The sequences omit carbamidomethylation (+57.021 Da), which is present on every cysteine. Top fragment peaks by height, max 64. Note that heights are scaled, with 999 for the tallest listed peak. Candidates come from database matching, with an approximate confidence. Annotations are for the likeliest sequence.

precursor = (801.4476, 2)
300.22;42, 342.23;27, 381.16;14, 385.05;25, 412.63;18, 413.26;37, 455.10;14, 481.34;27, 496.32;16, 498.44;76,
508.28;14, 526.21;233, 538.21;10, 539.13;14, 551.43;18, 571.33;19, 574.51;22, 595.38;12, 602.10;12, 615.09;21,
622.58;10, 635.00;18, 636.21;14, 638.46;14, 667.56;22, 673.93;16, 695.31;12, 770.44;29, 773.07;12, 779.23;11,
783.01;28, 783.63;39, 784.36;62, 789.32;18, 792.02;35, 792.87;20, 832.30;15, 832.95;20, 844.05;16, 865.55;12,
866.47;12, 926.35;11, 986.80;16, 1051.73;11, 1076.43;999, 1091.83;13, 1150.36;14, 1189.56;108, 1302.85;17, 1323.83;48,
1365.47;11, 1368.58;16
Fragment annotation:
1076.43  y10
1189.56  y11
300.22  b3
413.26  b4
526.21  b5
481.34  y9-H2O^2
385.05  a4
498.44  a5
Suggested sequence: LADIIPIEDAVAFSK
Confidence: 0.99
PTMs: none; Elemental formula: C74H120N16O23; Monoisotopic mass: 1600.8712 Da; Bonds covered: 3 of 14; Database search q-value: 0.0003; Organism: Acetobacterium wieringae; Neutral mass: 1600.881 Da

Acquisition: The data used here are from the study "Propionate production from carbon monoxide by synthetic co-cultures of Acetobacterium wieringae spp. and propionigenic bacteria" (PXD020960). Organisms in this study: Acetobacterium wieringae and Anaerotignum neopropionicum DSM 3847. Sample details: strain: Acetobacterium wieringae strain JM + Anaerotignum neopropionicum DSM 3847; material: cell pellet; treatment: carbon monoxide with 20 mM acetate; medium: basal medium with 1 mM formate, 0.1 g/L yeast extract, 20 mM acetate, CO/N2/CO2 (50:30:20) headspace; time: day 4; extract: SDS lysate, in-gel trypsin digest; fraction: gel slice 1. Protease for the digest: trypsin. The measurements used LTQ Orbitrap as the mass spectrometer and CID for fragmentation. Fragment masses are of low resolution, good to about 0.5 m/z.